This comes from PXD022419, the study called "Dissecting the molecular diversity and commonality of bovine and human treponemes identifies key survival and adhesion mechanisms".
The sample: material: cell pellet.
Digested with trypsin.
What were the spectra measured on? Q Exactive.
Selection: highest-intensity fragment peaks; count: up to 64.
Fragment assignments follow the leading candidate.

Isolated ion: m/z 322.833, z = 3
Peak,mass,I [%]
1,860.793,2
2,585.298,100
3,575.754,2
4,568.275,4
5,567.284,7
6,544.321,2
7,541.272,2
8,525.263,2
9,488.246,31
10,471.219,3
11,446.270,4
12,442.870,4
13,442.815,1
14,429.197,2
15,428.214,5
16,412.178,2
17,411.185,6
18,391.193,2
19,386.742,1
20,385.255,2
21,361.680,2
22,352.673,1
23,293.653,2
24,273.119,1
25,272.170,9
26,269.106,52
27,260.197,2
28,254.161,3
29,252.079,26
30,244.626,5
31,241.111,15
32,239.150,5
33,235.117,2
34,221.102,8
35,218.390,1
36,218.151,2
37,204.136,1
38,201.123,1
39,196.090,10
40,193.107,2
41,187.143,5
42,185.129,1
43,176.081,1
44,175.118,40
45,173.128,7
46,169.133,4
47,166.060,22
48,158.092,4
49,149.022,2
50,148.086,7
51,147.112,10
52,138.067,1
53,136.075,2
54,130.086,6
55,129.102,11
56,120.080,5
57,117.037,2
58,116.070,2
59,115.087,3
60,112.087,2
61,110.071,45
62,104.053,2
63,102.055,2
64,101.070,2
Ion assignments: y1 (175.118) | y3 (391.193) | y4 (488.246) | y4²⁺ (244.626) | y5 (585.298) | y6²⁺ (361.680) | y1-NH3 (158.092) | y2-NH3 (273.119) | y4-NH3 (471.219) | y5-H2O (567.284) | y5-NH3 (568.275) | y6-H2O²⁺ (352.673) | HP internal (235.117) | MH-CO internal (241.111) | MH internal (269.106) | PPTD internal (411.185) | imm M (104.053) | imm H (110.071) | imm R-NH3 (112.087)
Candidate: IMHPPTDR
Posterior probability: 0.99
Monoisotopic mass: 965.4753 Da | Bonds covered: 5 of 7 | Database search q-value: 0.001 | Protein: ATP-dependent Clp protease ATP-binding subunit ClpX (clpX, A0AA87NLW9) | Location: 95-102 | Order not fixed by the main ion series: I1-M2, T6-D7